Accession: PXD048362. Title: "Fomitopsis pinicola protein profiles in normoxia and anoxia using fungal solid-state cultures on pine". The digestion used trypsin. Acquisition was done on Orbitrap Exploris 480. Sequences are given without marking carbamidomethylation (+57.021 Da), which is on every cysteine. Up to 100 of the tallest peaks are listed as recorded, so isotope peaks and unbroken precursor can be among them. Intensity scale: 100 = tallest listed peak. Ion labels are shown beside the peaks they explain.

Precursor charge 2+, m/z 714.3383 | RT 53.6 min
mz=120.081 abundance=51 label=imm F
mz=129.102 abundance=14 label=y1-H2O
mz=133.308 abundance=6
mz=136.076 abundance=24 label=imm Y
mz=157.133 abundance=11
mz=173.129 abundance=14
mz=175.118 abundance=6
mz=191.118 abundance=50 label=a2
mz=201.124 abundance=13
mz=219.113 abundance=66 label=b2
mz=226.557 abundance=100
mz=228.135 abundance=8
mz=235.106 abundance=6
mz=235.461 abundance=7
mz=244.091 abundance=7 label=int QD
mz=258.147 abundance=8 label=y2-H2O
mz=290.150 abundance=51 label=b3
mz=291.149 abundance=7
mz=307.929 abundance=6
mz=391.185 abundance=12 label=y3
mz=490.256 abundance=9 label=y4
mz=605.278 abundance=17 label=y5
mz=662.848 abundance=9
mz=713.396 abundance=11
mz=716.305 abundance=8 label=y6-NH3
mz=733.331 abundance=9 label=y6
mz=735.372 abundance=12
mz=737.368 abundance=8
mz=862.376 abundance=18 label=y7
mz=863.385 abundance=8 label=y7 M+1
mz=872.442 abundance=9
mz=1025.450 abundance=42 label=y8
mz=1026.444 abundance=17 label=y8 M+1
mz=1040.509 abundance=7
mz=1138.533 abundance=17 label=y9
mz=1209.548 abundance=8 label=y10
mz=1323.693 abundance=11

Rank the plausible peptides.
1. AFALYEQDVDEK (prob. 99%)

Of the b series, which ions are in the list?
b2 and b3.

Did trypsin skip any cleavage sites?
The peptide contains none.

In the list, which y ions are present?
y3, y4, y5, y6, y7, y8, y9 and y10.